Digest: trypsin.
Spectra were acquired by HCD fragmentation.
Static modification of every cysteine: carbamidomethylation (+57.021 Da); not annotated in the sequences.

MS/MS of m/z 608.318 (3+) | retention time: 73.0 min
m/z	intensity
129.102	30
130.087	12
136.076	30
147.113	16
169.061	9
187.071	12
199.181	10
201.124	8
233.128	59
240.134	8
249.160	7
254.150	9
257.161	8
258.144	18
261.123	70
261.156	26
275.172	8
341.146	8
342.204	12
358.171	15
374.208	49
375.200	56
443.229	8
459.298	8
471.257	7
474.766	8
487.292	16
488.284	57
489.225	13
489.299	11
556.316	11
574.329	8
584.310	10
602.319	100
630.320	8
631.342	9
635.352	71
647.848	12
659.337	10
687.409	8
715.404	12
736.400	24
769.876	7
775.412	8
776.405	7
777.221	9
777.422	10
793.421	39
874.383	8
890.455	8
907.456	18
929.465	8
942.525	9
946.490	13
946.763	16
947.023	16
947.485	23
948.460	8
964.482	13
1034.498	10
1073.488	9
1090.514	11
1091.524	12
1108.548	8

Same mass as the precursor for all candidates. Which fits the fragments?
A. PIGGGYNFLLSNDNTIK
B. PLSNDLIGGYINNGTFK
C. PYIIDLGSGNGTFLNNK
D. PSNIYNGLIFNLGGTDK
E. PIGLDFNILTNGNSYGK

PYIIDLGSGNGTFLNNK, labeled C.

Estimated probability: 0.99
Peak assignments: b5 (602.319); y5 (635.352); b2 (261.123); a2 (233.128); y4 (488.284); y3 (375.200); b3 (374.208); y7 (793.421); y1-H2O (129.102); immonium Y (136.076); y2 (261.156); y6 (736.400); int LGS (258.144); y8 (907.456); y1 (147.113); b4 (487.292); y3-NH3 (358.171); y9 (964.482); y1-NH3 (130.087); b6 (715.404); int IID (342.204); b5-H2O (584.310); y10-NH3 (1034.498); y7-H2O (775.412); a4 (459.298); y11 (1108.548); int LGS-H2O (240.134); a6 (687.409); y4-NH3 (471.257)